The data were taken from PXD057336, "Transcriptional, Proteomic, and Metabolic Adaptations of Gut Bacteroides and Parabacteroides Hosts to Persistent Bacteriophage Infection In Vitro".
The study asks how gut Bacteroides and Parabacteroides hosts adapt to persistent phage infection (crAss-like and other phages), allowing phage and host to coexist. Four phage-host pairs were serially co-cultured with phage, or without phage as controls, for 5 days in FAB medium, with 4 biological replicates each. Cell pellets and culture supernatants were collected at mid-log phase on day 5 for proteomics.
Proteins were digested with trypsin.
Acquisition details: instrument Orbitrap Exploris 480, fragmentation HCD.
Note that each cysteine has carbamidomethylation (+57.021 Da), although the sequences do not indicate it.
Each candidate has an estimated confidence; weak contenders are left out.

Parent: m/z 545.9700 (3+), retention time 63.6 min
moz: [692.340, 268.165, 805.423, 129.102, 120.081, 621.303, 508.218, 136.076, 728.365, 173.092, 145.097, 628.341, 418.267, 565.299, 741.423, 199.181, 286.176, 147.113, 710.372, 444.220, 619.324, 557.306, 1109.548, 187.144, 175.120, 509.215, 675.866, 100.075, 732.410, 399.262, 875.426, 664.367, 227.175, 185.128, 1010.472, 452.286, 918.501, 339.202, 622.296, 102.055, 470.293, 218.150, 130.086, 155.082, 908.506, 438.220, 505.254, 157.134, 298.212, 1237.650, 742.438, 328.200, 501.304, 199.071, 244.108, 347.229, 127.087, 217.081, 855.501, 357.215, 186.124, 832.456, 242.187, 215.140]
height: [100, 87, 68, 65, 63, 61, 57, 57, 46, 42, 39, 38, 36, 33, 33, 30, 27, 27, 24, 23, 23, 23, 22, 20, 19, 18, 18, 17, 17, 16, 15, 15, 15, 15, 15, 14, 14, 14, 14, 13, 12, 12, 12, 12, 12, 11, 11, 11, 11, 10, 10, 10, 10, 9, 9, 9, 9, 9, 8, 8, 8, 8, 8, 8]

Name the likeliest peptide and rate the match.
ATLIKVDNAYESLAK (confidence 0.99)

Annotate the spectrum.
102.055 is E immonium, 129.102 is y1-18, 130.086 is y1-17, 136.076 is Y immonium, 145.097 is a2, 147.113 is y1, 155.082 is b2-18, 173.092 is b2, 218.150 is y2, 268.165 is b3-18, 286.176 is b3, 399.262 is b4, 418.267 is y4, 619.324 is y11^2, 675.866 is y12^2, 710.372 is y6, 732.410 is y13^2, 855.501 is b8, 1010.472 is y9, 1109.548 is y10, 1237.650 is y11

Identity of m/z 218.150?
m/z: 218.150 | Ion: y2 | Description: the last 2 residues (AK), charge 1+

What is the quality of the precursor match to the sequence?
The deviation from the calculated m/z of 545.9699 is +0.1 ppm.

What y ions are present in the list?
y1, y2, y4, y6, y9, y10, y11, y12 and y13.